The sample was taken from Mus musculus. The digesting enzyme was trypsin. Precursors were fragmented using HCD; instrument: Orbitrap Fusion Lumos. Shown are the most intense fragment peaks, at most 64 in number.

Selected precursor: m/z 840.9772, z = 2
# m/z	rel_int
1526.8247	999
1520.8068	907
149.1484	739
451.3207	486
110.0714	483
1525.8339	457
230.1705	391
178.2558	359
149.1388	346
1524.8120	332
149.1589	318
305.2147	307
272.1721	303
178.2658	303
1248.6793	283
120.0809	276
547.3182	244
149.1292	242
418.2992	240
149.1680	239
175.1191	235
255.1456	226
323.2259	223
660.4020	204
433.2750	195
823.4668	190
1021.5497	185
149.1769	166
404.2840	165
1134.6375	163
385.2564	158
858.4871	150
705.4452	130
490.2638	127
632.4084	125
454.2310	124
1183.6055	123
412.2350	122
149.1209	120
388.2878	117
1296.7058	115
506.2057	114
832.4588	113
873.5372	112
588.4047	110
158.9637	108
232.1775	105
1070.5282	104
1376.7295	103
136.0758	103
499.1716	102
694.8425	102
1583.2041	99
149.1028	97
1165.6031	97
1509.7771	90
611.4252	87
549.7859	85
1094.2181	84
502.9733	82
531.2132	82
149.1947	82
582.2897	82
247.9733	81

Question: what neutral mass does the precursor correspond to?
1679.940 Da, which is the difference m/z − 1.00728 multiplied by 2.

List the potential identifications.
(tmtpro)-QNIYC(cam)SLIIPR (0.99)

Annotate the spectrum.
- immonium Y, 136.0758
- y1, 175.1191
- y2-NH3, 255.1456
- y2, 272.1721
- whole tag, 305.2147
- y3, 385.2564
- b1, 433.2750
- b2, 547.3182
- y5, 611.4252
- a3, 632.4084
- b3, 660.4020
- b4, 823.4668
- precursor-NH3^2, 832.4588
- y7, 858.4871
- y8, 1021.5497
- b6, 1070.5282
- y9, 1134.6375
- b7-H2O, 1165.6031
- b7, 1183.6055
- y10, 1248.6793
- b8, 1296.7058

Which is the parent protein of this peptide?
Coiled-coil domain-containing protein 127 (Ccdc127, Q3TC33), residues 170 to 180.